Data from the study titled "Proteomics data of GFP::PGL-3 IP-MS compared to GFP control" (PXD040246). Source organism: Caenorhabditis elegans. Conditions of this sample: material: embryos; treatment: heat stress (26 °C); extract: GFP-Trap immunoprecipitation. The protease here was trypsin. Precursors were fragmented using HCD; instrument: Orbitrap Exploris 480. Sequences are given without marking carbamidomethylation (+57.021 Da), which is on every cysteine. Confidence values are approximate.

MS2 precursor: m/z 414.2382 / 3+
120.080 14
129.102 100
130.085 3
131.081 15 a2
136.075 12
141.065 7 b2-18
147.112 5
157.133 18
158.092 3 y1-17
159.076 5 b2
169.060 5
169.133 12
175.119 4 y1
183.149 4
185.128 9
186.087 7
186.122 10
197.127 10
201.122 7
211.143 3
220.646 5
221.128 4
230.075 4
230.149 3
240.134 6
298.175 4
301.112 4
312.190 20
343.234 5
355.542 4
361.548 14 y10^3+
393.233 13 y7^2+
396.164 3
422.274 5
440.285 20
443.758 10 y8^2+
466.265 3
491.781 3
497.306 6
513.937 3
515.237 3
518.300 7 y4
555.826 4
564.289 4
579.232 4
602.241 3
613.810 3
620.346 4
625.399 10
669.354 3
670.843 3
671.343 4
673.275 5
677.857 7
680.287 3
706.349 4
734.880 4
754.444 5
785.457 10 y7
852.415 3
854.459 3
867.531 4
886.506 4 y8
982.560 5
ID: SAPVTPAVTNKR (90%)
PTMs: none | Formula: C53H93N17O17 | Calculated mass: 1239.6935 Da | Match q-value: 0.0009 | Protein match: Protein hsr-9 (hsr-9, Q7JKP6) | Organism: Caenorhabditis elegans